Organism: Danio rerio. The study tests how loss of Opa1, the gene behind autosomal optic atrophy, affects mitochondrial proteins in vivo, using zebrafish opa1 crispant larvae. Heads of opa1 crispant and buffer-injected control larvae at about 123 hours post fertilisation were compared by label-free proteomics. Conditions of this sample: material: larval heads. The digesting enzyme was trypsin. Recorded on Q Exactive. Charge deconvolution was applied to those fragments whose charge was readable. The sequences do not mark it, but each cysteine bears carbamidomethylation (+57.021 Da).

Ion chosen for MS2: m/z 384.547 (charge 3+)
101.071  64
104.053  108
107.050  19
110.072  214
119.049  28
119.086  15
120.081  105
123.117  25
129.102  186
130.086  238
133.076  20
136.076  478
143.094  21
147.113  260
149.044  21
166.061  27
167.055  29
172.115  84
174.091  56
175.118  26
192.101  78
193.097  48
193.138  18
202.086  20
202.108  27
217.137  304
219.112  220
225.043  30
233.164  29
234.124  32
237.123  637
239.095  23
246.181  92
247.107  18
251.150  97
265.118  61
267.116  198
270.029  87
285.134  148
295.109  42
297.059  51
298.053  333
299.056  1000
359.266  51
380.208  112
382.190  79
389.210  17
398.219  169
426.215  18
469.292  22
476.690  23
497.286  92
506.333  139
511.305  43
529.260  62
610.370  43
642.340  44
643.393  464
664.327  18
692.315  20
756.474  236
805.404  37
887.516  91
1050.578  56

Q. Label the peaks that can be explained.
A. 147.11 = y1 +K | 246.18 = y2 +V | 359.27 = y3 +L | 506.33 = y4 +F | 643.39 = y5 +H | 756.47 = y6 +I | 887.52 = y7 +M | 1050.58 = y8 +Y | 265.12 = b2 +TY | 129.10 = y1-H2O | 130.09 = y1-NH3 | 247.11 = b2-H2O | 237.12 = a2 | 251.15 = int. IH | 267.12 = int. YM-CO | 285.13 = int. HF | 295.11 = int. YM | 382.19 = int. MIH | 398.22 = int. IHF | 497.29 = int. HFLV | 511.31 = int. IHFL | 529.26 = int. MIHF | 104.05 = immonium M | 110.07 = immonium H | 120.08 = immonium F | 136.08 = immonium Y

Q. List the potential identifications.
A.
* TYMIHFLVK (0.99)

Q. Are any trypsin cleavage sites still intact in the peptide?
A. No.